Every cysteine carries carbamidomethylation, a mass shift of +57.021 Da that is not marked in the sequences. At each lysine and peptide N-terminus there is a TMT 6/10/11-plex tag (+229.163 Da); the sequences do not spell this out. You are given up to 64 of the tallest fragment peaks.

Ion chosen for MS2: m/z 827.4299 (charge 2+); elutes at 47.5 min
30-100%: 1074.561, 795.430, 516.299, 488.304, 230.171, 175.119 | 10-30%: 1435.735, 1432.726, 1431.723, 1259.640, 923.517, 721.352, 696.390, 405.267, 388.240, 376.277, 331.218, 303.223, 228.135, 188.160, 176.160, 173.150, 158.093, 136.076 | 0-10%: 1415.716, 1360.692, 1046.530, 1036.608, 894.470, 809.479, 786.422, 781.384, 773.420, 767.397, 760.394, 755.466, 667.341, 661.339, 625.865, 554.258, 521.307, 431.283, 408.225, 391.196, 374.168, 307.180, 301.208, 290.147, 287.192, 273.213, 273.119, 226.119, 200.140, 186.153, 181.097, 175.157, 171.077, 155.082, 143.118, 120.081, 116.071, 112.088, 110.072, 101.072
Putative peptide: TGQPM(ox)INLYTDR (almost certain, 99%)
PTMs: oxidation on M5
Molecular formula: C68[13C]4H117N18[15N]O23S
Theoretical neutral mass: 1652.8395 Da
Precursor mass error: +3.5 ppm
Cleavages seen: 10 of 11
Neutral mass: 1652.845 Da
Peak assignments:
101.072	Q immonium
112.088	R-NH3 immonium
136.076	Y immonium
158.093	y1-NH3
175.119	y1
230.171	whole tag
273.119	y2-NH3
290.147	y2
303.223	a1
331.218	b1
374.168	y3-NH3
388.240	b2
391.196	y3
488.304	a3
516.299	b3
554.258	y4
667.341	y5
696.390	b5-CH4SO
760.394	b5
781.384	y6
795.430	prec-CH4SO^2
809.479	b6-CH4SO
894.470	y7
923.517	b7-CH4SO
1074.561	y9-CH4SO
1259.640	y11-CH4SO

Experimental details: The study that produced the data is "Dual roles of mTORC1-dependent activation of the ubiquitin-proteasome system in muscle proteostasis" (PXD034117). Sample organism: Mus musculus. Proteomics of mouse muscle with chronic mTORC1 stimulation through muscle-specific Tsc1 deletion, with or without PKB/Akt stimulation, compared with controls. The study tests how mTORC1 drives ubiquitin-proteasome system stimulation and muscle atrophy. Recorded for this sample: material: skeletal muscle. The proteins underwent trypsin digestion. The measurements were made on Q Exactive HF.